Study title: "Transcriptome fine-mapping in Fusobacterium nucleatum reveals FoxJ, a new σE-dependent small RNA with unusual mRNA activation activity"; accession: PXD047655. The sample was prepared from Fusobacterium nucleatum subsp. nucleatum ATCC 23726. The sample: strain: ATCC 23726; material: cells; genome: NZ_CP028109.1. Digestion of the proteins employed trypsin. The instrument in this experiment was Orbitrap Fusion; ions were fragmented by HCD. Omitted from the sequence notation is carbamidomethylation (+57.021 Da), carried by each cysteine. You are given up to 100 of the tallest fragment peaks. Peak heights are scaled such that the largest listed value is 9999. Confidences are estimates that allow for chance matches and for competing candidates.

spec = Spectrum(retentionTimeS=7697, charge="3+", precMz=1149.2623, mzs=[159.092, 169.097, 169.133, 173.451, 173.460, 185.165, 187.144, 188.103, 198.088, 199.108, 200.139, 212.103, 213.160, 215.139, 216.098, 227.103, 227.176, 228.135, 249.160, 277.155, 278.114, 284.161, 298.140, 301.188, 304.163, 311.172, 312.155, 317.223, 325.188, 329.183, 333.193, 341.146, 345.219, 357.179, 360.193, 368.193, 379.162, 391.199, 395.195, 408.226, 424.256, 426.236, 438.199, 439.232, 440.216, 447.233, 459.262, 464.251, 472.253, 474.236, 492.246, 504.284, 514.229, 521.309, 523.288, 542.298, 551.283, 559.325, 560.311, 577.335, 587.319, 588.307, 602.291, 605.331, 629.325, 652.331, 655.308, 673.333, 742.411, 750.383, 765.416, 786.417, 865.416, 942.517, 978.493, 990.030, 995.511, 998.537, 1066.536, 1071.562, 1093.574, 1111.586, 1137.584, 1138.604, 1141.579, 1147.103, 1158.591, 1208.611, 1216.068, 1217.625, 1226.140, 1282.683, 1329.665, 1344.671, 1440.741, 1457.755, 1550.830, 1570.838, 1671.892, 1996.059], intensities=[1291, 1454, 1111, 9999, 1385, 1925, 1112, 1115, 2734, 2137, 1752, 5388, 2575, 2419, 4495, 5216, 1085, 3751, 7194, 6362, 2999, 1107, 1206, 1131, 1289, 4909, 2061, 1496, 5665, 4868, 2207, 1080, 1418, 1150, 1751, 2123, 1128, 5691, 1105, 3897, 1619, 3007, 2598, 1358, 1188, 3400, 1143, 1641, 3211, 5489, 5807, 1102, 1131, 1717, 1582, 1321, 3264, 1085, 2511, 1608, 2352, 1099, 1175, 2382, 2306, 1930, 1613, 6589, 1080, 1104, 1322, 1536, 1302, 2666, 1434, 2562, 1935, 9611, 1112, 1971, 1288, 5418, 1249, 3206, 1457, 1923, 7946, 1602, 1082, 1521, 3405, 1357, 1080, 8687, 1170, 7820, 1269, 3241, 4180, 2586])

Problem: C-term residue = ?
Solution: Lysine, i.e. K.

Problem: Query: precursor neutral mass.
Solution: With 1.00728 as the proton mass, (m/z − 1.00728) × 3 = 3444.765 Da.

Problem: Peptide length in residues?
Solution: Residues: 29.

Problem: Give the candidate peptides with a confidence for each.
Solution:
1) YLNTLYNLGTAPEPNLTILWSERLPENWK [0.99]

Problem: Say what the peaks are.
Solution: imm W 159.092; internal-AP 169.097; internal-TL-CO 187.144; internal-NT-CO 188.103; internal-NT-H2O 198.088; internal-PE-CO 199.108; internal-LN-CO 200.139; internal-PN 212.103; internal-TL 215.139; internal-NT 216.098; internal-PE 227.103; internal-IL 227.176; internal-LN 228.135; a2 249.160; b2 277.155; internal-YN 278.114; internal-APE 298.140; internal-LNT-H2O 311.172; internal-PNL 325.188; internal-LNT 329.183; y2 333.193; internal-EPN 341.146; b3 391.199; internal-APEP 395.195; internal-PNLT 426.236; internal-PEPN 438.199; y3 447.233; a4 464.251; b4-H2O 474.236; b4 492.246; internal-LYNL 504.284; internal-PEPNL 551.283; a5 577.335; b5-H2O 587.319; b5-NH3 588.307; b5 605.331; internal-PEPNLT 652.331; y5 673.333; b6-H2O 750.383; y6 786.417; b7-NH3 865.416; y7 942.517; b8-NH3 978.493; y16-NH3^2 990.030; y16^2 998.537; y8 1071.562; y18^2 1111.586; y19^2 1147.103; y9 1158.591; y21-NH3^2 1217.625; y21^2 1226.140; y22^2 1282.683; y10 1344.671; y11-NH3 1440.741; y11 1457.755; y12 1570.838; y13 1671.892; y16 1996.059